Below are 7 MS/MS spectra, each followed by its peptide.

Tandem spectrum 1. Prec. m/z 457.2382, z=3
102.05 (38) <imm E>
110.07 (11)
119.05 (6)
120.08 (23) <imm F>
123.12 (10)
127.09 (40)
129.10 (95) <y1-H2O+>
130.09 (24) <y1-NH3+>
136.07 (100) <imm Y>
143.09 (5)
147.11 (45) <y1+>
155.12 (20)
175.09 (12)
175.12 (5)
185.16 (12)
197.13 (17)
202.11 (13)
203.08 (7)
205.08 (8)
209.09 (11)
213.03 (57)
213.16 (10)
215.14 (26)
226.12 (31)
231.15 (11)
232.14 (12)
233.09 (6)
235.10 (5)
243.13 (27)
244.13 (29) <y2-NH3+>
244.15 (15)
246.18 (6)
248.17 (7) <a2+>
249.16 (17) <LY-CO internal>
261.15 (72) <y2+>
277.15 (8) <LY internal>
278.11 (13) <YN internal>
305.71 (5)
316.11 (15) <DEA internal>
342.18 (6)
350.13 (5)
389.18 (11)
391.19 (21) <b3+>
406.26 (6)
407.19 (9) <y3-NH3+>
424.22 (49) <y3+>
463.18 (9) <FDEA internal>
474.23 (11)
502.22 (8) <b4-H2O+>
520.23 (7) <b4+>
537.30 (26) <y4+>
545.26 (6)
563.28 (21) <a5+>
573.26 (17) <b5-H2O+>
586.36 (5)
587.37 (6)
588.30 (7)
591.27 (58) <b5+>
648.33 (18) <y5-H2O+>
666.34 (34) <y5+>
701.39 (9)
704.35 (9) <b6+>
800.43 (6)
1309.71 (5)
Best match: KFDEAIELYNK
Estimated confidence: 0.99
Theoretical neutral mass: 1368.6925 Da
Precursor mass error: +0.2 ppm
Bond coverage: 8 of 10

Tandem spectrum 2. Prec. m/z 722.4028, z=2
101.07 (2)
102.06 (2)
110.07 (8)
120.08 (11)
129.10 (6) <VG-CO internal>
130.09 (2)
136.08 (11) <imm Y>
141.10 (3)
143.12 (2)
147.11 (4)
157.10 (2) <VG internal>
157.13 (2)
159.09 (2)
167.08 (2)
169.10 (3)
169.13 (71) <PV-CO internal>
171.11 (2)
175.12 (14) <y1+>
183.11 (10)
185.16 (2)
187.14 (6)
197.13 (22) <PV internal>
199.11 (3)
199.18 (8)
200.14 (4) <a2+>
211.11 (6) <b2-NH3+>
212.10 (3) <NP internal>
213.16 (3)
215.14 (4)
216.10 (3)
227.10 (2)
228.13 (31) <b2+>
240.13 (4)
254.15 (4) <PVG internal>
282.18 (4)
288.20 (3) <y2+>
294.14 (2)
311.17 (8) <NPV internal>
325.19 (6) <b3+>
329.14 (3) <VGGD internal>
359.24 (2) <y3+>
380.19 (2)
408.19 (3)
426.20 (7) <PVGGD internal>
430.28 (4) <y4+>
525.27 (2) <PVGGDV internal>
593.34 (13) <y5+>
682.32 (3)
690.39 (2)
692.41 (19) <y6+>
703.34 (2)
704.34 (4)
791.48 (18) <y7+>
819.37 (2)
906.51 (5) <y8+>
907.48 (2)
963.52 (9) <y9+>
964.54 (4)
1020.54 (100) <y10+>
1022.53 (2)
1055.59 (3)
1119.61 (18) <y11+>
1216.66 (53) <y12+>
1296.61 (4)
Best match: INPVGGDVVYAALR
Estimated confidence: 0.99
Theoretical neutral mass: 1442.7882 Da
Precursor mass error: +2.0 ppm
Bond coverage: 12 of 13

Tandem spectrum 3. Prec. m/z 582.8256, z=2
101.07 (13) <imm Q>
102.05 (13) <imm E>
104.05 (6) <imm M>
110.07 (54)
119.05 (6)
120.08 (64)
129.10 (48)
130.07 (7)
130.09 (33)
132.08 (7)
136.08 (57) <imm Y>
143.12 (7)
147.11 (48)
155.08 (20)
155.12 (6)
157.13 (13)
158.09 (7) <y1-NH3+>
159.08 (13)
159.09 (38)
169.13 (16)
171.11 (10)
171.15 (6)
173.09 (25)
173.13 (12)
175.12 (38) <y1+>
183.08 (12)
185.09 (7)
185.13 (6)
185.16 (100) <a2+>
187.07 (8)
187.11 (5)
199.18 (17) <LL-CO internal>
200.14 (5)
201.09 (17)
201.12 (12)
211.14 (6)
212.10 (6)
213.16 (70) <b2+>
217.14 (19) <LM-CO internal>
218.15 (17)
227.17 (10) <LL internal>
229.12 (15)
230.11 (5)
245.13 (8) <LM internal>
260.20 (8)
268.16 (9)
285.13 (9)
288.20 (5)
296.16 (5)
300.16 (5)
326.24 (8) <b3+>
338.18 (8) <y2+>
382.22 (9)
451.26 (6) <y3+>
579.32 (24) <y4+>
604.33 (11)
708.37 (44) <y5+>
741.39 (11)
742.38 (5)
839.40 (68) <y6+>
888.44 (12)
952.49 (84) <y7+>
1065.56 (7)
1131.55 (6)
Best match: VLLMEQLYR
Estimated confidence: 0.99
Theoretical neutral mass: 1163.6373 Da
Precursor mass error: -0.5 ppm
Bond coverage: 7 of 8

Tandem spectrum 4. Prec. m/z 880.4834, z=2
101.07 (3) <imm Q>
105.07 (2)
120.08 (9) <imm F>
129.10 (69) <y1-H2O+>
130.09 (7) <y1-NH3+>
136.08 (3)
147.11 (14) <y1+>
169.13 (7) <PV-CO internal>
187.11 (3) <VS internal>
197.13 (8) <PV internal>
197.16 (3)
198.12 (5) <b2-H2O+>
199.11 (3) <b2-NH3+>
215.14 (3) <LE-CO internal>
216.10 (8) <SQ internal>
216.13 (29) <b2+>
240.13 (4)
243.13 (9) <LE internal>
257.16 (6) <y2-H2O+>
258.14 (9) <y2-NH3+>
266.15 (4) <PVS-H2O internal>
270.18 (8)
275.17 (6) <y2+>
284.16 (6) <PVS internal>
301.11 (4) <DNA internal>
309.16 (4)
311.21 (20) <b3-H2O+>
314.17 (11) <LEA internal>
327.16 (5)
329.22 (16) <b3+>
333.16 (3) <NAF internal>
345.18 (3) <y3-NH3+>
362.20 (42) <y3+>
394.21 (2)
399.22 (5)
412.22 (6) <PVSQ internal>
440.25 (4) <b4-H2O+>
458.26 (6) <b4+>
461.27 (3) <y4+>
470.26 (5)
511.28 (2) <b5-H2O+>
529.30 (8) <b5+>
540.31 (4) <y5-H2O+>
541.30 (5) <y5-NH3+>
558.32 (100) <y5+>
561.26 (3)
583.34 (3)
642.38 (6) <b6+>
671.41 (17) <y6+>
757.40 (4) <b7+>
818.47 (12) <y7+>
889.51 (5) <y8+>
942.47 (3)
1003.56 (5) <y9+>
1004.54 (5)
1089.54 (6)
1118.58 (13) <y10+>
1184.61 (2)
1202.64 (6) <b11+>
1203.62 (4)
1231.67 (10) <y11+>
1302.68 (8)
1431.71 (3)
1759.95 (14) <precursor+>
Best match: SKLEALDNAFLPVSQK
Estimated confidence: 0.99
Theoretical neutral mass: 1758.9516 Da
Precursor mass error: +0.4 ppm
Bond coverage: 14 of 15

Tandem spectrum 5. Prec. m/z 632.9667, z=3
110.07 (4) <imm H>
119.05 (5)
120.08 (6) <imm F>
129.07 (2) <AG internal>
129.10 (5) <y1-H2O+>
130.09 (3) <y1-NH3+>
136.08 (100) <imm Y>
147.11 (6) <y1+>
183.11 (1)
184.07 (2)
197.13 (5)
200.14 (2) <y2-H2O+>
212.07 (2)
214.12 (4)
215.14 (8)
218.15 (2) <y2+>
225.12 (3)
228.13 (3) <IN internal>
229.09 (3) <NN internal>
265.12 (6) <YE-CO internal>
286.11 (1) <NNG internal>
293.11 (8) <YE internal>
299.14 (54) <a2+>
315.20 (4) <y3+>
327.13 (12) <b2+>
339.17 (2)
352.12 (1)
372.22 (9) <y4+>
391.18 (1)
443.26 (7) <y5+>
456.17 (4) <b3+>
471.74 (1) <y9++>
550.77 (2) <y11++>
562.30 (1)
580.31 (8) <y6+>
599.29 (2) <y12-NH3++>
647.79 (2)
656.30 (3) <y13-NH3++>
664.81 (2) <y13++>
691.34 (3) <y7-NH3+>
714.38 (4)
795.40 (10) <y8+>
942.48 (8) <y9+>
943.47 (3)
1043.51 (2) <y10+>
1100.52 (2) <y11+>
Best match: YYEINNGTFSQHAGPAK
Estimated confidence: 0.99
Theoretical neutral mass: 1895.8802 Da
Precursor mass error: -1.0 ppm
Bond coverage: 13 of 16

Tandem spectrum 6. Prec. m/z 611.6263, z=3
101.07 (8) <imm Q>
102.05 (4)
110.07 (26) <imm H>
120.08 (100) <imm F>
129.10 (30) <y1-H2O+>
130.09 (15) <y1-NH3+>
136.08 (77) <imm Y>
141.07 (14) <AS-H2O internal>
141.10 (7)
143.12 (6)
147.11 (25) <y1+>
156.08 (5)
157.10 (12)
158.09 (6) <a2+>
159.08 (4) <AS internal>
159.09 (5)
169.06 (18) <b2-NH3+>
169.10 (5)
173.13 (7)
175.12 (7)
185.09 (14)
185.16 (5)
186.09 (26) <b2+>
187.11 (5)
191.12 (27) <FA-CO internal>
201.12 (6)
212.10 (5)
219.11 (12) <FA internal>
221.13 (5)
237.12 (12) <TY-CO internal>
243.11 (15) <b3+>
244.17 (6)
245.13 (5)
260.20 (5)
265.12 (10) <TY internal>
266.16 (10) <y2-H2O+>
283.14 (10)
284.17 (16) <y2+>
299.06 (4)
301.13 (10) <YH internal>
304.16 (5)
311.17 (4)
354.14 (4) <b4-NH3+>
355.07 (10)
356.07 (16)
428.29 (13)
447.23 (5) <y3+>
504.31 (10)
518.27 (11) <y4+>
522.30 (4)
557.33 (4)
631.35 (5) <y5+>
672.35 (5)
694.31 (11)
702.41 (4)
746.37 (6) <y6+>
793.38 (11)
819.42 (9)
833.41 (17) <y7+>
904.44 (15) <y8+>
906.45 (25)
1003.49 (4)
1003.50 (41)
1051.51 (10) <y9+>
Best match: ANGQFTYFASDIAYHK
Estimated confidence: 0.99
Theoretical neutral mass: 1831.8529 Da
Precursor mass error: +2.2 ppm
Bond coverage: 11 of 15

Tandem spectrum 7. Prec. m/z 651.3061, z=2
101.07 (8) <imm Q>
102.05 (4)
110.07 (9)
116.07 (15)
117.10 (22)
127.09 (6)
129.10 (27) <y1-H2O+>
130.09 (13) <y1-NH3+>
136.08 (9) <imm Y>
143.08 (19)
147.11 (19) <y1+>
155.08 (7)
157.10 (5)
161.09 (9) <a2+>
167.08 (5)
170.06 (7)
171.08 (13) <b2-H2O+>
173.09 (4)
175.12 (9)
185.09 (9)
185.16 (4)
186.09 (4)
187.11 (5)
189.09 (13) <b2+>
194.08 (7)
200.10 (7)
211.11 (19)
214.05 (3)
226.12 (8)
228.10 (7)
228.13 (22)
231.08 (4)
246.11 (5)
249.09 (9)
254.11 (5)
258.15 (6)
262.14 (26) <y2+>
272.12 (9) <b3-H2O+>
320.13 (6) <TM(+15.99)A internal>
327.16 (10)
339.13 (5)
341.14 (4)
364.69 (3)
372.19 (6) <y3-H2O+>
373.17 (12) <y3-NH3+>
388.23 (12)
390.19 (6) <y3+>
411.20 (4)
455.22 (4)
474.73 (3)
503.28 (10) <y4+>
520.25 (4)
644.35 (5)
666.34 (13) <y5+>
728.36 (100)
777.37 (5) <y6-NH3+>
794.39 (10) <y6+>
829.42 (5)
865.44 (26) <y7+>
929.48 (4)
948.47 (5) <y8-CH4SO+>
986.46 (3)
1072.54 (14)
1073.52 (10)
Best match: STTM(+15.99)AQYLQDK
Estimated confidence: 0.99
Theoretical neutral mass: 1300.5969 Da
Precursor mass error: +0.6 ppm
Bond coverage: 8 of 10

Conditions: Proteolysis was carried out with trypsin. Data acquired on Q Exactive. Where isotope peaks gave a fragment's charge, it was converted to its singly charged m/z.